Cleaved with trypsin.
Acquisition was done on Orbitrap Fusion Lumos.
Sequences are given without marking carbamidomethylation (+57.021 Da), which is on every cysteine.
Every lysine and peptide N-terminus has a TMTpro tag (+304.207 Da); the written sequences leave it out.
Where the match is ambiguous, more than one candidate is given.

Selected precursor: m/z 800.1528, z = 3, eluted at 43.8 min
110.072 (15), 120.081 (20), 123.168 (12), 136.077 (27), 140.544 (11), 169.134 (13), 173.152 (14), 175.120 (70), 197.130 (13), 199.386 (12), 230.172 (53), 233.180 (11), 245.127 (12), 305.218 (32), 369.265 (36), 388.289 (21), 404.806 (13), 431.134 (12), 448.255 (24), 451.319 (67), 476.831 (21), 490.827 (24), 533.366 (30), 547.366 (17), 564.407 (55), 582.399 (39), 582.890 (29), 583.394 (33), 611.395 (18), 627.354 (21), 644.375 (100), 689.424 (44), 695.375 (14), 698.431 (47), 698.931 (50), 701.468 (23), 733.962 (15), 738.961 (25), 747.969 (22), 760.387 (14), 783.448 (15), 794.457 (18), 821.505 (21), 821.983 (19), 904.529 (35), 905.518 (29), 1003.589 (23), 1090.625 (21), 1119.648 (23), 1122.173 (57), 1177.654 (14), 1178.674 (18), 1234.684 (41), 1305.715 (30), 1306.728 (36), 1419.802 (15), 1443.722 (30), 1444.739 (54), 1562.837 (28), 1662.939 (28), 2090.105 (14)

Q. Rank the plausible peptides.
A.
1) KVGSLAGSSVFLPVSVSR [99%]

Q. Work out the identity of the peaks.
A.
175.120  y1+
448.255  y4+
644.375  y6+
904.529  y8+
1003.589  y9+
1090.625  y10+
1177.654  y11+
1234.684  y12+
1305.715  y13+
1562.837  y16+
369.265  b1++
490.827  b4++
547.366  b5++
582.890  b6++
611.395  b7++
698.431  b9++
747.969  b10++
821.505  b11++
245.127  y2-NH3+
627.354  y6-NH3+
689.424  b9-H2O++
738.961  b10-H2O++
169.134  internal-PV-CO
197.130  internal-PV
120.081  imm F
305.218  intact tag
583.394  b6++ 13C
698.931  b9++ 13C
1306.728  y13+ 13C

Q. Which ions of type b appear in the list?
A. b1, b4, b5, b6, b7, b9, b10 and b11.

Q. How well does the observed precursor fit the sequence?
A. theoretical_mz=800.1486; error=+5.2 ppm.

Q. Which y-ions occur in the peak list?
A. y1, y4, y6, y8, y9, y10, y11, y12, y13 and y16.